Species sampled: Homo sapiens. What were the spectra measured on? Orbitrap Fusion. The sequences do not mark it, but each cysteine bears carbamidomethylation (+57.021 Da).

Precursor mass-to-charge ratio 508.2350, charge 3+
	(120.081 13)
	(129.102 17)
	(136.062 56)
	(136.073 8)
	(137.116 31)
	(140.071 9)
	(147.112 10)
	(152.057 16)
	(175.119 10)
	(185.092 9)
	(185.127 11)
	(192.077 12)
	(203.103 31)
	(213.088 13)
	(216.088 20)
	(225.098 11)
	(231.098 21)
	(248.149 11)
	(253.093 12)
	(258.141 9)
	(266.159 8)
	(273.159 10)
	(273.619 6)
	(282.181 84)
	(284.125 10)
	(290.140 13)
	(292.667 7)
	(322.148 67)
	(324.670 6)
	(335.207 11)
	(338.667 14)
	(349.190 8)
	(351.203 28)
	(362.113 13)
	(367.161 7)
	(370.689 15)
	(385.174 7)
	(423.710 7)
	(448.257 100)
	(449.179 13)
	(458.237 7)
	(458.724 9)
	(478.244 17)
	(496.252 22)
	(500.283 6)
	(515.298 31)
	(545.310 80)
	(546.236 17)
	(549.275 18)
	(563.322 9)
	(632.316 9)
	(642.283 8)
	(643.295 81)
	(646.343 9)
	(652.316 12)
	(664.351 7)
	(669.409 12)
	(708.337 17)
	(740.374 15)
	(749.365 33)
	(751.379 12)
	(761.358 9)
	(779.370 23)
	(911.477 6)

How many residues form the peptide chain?
13 residues in total.

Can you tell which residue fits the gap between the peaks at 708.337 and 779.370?
Taking the difference yields 71.033, in agreement with alanine (A), residue mass 71.037.

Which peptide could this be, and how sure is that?
TEK(+8.01)EPDATPPS(+79.97)PR(+10.01) (0.99)

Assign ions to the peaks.
m/z 185.127: y(1)
m/z 282.181: y(2)
m/z 449.179: y(3)
m/z 225.098: y(3)^2+
m/z 546.236: y(4)
m/z 273.619: y(4)^2+
m/z 643.295: y(5)
m/z 322.148: y(5)^2+
m/z 231.098: b(2)
m/z 496.252: b(4)
m/z 708.337: b(6)
m/z 779.370: b(7)
m/z 351.203: y(3)-H3PO4
m/z 216.088: y(3)-H2O^2+
m/z 448.257: y(4)-H3PO4
m/z 545.310: y(5)-H3PO4
m/z 273.159: y(5)-H3PO4^2+
m/z 213.088: b(2)-H2O
m/z 349.190: b(3)-H2O
m/z 478.244: b(4)-H2O
m/z 761.358: b(7)-H2O
m/z 203.103: a(2)
m/z 751.379: a(7)
m/z 248.149: EK(+8.01)-H2O internal
m/z 266.159: EK(+8.01) internal
m/z 284.125: PDA internal
m/z 362.113: PPS(+79.97) internal
m/z 385.174: PDAT internal

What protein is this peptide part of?
DNA excision repair protein ERCC-5 (ERCC5, P28715), residues 331 to 343.